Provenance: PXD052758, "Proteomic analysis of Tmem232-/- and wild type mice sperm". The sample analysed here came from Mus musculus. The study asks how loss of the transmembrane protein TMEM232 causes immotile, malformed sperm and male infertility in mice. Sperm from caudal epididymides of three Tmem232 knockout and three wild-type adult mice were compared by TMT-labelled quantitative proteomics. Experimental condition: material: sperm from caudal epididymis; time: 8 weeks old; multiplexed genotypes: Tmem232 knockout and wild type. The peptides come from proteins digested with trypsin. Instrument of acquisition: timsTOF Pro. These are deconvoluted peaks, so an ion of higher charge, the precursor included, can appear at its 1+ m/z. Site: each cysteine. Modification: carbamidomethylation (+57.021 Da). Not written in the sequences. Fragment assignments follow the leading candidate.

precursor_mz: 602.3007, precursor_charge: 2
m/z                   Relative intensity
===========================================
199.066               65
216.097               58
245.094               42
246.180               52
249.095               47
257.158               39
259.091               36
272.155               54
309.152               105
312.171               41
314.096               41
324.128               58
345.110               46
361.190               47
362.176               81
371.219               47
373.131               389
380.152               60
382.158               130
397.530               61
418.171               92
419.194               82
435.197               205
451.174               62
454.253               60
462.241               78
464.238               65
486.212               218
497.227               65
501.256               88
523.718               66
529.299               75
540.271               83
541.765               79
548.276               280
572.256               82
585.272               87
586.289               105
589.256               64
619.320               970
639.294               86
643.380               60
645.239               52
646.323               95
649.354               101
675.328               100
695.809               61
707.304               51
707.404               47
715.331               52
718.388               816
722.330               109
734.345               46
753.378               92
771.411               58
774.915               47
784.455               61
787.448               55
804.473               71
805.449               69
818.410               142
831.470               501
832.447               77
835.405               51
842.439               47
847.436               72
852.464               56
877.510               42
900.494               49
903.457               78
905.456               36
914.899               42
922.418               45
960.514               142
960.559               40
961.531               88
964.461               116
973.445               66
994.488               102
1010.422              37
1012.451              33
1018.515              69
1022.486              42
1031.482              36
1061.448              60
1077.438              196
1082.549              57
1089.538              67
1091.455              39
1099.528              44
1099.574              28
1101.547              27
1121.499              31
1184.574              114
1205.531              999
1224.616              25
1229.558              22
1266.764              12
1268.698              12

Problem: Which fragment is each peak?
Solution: 435.197 y3 +CQK, 548.276 y4 +L, 619.320 y5 +A, 718.388 y6 +V, 831.470 y7 +L, 960.514 y8 +E, 1089.538 y9 +E, 373.131 b3 +NEE, 486.212 b4 +L, 585.272 b5 +V, 257.158 y2-H2O, 418.171 y3-NH3, 639.294 b6-NH3, 216.097 a2

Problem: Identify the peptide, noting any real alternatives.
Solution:
- NEELVALCQK (high, 99%)

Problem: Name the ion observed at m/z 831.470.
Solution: What appears at m/z 831.470 is y7, namely the last 7 residues (LVALCQK), charge 1+.

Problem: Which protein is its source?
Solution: Beta-defensin 15 (Defb15, Q8R2I5), residues 40 to 49.

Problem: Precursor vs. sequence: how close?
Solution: Calculated m/z: 602.3055; error: -8.0 ppm.

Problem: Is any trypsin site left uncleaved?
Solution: No missed sites.